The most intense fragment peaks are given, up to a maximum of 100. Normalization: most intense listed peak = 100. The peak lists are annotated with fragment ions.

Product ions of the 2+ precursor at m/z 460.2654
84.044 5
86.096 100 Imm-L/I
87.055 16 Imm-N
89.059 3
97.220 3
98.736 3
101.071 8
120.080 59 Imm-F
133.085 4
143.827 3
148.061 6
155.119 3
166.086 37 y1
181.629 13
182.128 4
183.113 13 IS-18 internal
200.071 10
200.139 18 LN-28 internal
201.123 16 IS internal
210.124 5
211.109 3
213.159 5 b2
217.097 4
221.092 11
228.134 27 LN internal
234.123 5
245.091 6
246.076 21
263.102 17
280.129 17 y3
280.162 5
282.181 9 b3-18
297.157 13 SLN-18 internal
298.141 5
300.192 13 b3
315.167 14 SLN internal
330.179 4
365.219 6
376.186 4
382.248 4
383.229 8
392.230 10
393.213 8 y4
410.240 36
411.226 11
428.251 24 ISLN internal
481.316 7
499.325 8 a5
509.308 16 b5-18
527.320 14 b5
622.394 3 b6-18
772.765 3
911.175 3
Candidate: VISLNLGGF (99%)
Mods: none; Monoisotopic mass: 918.5175 Da; Precursor error: -1.3 ppm; Cleavages seen: 5 of 8; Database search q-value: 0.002; Cleavage: one end was not made by the enzyme; Order not fixed by the main ion series: V1-I2, L4-N5

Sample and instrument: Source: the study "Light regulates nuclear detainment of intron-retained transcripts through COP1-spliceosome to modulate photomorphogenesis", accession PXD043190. Organism(s): Arabidopsis thaliana. The sample: genotype: DCS2 overexpression (YFP tag); treatment: immunoprecipitation bait DCS2 (YFP tag). The digestion used trypsin. The measurements used Orbitrap Fusion as the mass spectrometer and HCD for fragmentation.